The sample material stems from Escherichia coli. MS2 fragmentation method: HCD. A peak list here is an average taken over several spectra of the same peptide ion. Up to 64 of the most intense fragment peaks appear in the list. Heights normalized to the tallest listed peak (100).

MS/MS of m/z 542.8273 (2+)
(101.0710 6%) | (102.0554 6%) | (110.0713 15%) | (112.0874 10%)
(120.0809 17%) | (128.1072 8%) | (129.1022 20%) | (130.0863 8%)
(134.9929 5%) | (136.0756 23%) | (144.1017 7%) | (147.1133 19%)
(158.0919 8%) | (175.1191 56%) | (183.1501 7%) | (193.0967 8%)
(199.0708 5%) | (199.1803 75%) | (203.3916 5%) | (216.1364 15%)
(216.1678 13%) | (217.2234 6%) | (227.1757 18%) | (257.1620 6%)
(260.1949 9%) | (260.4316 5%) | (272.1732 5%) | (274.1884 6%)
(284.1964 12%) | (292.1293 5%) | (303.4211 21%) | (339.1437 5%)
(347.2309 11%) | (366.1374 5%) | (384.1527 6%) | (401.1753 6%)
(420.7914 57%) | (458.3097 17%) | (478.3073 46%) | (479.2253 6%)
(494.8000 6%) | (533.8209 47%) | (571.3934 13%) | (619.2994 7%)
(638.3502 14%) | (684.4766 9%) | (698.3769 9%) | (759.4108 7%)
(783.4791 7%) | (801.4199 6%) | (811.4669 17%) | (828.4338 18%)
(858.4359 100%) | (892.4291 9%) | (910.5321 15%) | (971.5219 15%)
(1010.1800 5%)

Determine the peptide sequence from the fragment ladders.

At charge 2+, a precursor m/z of 542.8273 gives a neutral mass of 1083.640 Da.

Reading from the C-terminal end, the y series starts at water plus a proton (19.018):
y1 175.1191: +156.1013 = R
y2 274.1884: +99.0693 = V
y4 458.3097: +184.1213 = possibly A + L/I (order not shown)
y5 571.3934: +113.0837 = L/I
y6 684.4766: +113.0832 = L/I
Delta mass, final y ion to intact peptide (MH+): 400.17 = a gap (residues unknown)

b ladder from the N-terminus, baseline proton = 1.007:
b? 401.1753: +400.1680 = a gap (residues unknown)
b? 698.3769: +297.2016 = a gap (residues unknown)
b? 811.4669: +113.0900 = L/I
b? 910.5321: +99.0652 = V
What remains between the final b ion and the whole peptide (MH+, less water)? 156.10 = R

b 698.3769 plus y 458.3097 differs from the neutral mass plus two protons by 71.03 = A

These singly charged ions give only part of the sequence: (400.1680 Da)LLALVR. Mass does not tell L from I, so L stands for either.

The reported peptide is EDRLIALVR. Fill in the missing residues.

The gap of 400.1680 is EDR, calculated 400.171.
Its calculated mass is 1083.640 Da, and the precursor gives 1083.640.

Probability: 99%
Identified fragments: 102.0554 = a1; 112.0874 = imm R-NH3; 158.0919 = y1-NH3; 175.1191 = y1; 257.1620 = y2-NH3; 274.1884 = y2; 284.1964 = int ALV; 384.1527 = b3-NH3; 401.1753 = b3; 420.7914 = y7++; 458.3097 = y4; 478.3073 = y8++; 533.8209 = p-H2O++; 571.3934 = y5; 684.4766 = y6; 698.3769 = b6; 783.4791 = a7; 811.4669 = b7; 910.5321 = b8